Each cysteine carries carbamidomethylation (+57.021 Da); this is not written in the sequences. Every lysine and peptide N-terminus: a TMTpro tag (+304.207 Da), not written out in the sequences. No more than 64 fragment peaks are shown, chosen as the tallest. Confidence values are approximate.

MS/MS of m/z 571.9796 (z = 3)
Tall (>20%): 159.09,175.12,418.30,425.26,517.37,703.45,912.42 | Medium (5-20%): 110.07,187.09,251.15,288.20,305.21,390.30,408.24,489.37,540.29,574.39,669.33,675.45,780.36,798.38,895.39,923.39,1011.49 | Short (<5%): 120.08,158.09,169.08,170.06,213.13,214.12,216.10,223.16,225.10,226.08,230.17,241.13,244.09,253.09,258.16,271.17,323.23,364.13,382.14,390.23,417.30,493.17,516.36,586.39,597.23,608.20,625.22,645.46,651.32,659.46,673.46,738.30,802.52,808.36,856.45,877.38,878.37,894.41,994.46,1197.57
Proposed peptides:
- LVWVNEEDHLR 0.99
Modified residues: only the fixed ones
Precursor error: -0.1 ppm
Cleavages seen: 10 of 10
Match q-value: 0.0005
Observed mass: 1712.917 Da
Specificity: one end was not made by the enzyme
Fragment annotation:
517.37 → b2
159.09 → imm. W
418.30 → b1
425.26 → y3
703.45 → b3
912.42 → y7
175.12 → y1
110.07 → imm. H
390.30 → a1
669.33 → y5
895.39 → y7-NH3
675.45 → a3
798.38 → y6
540.29 → y4
1011.49 → y8
305.21 → tag ion
288.20 → y2
489.37 → a2
780.36 → y6-H2O
251.15 → internal HL
408.24 → y3-NH3
994.46 → y8-NH3
802.52 → b4
253.09 → internal DH
271.17 → y2-NH3
651.32 → y5-H2O
213.13 → y3++
214.12 → internal VN
364.13 → internal EDH-H2O
382.14 → internal EDH
226.08 → internal NE-H2O
244.09 → internal NE
1197.57 → y9
223.16 → internal HL-CO
894.41 → y7-H2O
158.09 → y1-NH3
216.10 → internal NE-CO
225.10 → internal DH-CO

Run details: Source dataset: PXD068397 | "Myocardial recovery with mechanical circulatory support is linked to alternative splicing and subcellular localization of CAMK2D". Organism: Homo sapiens. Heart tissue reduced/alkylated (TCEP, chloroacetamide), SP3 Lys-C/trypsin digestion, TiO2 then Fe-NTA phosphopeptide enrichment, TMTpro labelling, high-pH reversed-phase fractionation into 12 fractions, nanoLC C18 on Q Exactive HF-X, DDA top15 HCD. Proteolytic enzyme: trypsin. Spectra were acquired on Q Exactive HF-X. These are deconvoluted peaks, so an ion of higher charge, the precursor included, can appear at its 1+ m/z.